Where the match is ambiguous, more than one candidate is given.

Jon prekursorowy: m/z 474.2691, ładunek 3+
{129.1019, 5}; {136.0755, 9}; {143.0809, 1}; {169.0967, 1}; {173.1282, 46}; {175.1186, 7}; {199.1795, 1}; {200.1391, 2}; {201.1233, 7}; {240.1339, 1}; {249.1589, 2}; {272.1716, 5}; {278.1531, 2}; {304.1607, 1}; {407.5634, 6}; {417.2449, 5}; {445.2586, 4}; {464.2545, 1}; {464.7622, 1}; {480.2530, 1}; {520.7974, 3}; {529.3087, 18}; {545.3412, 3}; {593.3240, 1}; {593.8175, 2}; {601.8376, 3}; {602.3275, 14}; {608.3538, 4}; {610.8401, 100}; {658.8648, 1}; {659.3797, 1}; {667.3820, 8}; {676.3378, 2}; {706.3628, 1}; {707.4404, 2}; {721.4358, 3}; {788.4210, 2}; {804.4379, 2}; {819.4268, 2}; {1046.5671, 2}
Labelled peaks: 175.1186 is y1, 304.1607 is y2, 417.2449 is y3, 545.3412 is y4, 788.4210 is y6, 529.3087 is y8++, 610.8401 is y9++, 407.5634 is y9+++, 667.3820 is y10++, 445.2586 is y10+++, 201.1233 is b2, 464.2545 is y7-NH3++, 520.7974 is y8-NH3++, 601.8376 is y9-H2O++, 602.3275 is y9-NH3++, 658.8648 is y10-NH3++, 173.1282 is a2, 136.0755 is immonium Y
Likeliest peptide: SLYLRNEKLER
Assignment confidence: 0.99
Elemental formula: C62H105N19O19
Monoisotopic mass: 1419.7834 Da
Precursor mass error: +1.4 ppm
Share of listed intensity explained: 83%
Bond coverage: 8 of 10
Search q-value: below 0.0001

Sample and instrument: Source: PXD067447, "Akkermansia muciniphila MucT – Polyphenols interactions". The sample was prepared from Akkermansia muciniphila ATCC BAA-835. Conditions of this sample: strain: MucT (ATCC BAA-835); material: cells; medium: basal medium; treatment: vehicle control; time: 12 h. The protein sample was treated with trypsin for digestion. Spectra were recorded on Orbitrap Exploris 480 using HCD fragmentation.